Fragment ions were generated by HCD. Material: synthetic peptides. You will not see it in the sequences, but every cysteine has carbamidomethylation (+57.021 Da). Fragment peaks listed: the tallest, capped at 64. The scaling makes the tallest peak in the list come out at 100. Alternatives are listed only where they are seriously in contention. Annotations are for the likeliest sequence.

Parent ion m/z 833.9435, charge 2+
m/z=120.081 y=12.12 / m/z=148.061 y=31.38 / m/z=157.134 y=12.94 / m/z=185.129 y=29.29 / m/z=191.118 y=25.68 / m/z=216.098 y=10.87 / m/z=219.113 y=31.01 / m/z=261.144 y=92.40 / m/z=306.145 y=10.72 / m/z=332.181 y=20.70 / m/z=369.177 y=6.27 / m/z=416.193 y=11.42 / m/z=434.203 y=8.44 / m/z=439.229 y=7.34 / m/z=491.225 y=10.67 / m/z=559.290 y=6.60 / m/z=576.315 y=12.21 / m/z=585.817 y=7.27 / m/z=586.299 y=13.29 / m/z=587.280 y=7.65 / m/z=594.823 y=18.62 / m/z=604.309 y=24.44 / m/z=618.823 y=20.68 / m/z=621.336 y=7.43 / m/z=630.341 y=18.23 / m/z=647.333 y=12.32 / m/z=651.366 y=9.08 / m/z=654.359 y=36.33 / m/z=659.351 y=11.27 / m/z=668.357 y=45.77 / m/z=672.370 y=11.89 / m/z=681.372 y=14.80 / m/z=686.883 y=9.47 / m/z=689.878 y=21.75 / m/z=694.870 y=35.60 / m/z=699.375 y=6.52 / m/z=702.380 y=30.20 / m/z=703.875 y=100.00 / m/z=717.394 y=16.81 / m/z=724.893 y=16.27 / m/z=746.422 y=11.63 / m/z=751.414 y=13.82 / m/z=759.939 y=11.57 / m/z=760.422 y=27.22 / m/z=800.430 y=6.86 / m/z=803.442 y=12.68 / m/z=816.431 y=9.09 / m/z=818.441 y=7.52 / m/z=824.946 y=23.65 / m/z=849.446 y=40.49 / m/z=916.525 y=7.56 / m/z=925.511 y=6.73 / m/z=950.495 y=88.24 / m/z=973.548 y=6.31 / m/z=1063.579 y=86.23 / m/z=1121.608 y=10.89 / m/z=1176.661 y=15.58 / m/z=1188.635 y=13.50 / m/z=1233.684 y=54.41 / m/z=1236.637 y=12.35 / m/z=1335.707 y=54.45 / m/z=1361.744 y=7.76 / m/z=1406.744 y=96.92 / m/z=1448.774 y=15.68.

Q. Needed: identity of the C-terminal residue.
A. Glutamate, written E.

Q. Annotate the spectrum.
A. 148.061 [y_1 +E], 261.144 [y_2 +I], 332.181 [y_3 +A], 702.380 [y_6 +RDV], 849.446 [y_7 +F], 950.495 [y_8 +T], 1063.579 [y_9 +L], 1176.661 [y_10 +L], 1233.684 [y_11 +G], 1361.744 [y_12 +Q], 681.372 [y_12++], 1448.774 [y_13 +S], 724.893 [y_13++], 219.113 [b_2 +AF], 306.145 [b_3 +S], 434.203 [b_4 +Q], 491.225 [b_5 +G], 604.309 [b_6 +L], 717.394 [b_7 +L], 818.441 [b_8 +T], 1121.608 [b_10 +FR], 1236.637 [b_11 +D], 618.823 [b_11++], 1335.707 [b_12 +V], 668.357 [b_12++], 1406.744 [b_13 +A], 703.875 [b_13++], 760.422 [b_14++ +I], 672.370 [y_12-H2O++], 416.193 [b_4-H2O], 586.299 [b_6-H2O], 587.280 [b_6-NH3], 800.430 [b_8-H2O], 659.351 [b_12-H2O++], 694.870 [b_13-H2O++], 751.414 [b_14-H2O++], 191.118 [a_2], 576.315 [a_6], 824.946 [precursor-H2O++], 157.134 [int(AI-CO)], 185.129 [int(AI)], 216.098 [int(SQ)], 120.081 [imm F]

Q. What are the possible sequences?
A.
1. AFSQGLLTFRDVAIE [firm]

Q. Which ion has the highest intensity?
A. The peak at m/z 703.875 comes from b_13++, that is, the first 13 residues (AFSQGLLTFRDVA), charge 2+.

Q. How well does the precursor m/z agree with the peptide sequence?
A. The error is -0.1 ppm relative to the theoretical m/z of 833.9436.

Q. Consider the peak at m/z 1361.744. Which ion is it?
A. The peak at m/z 1361.744 is y_12: the last 12 residues (QGLLTFRDVAIE), charge 1+.

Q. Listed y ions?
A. y1, y2, y3, y6, y7, y8, y9, y10, y11, y12 and y13.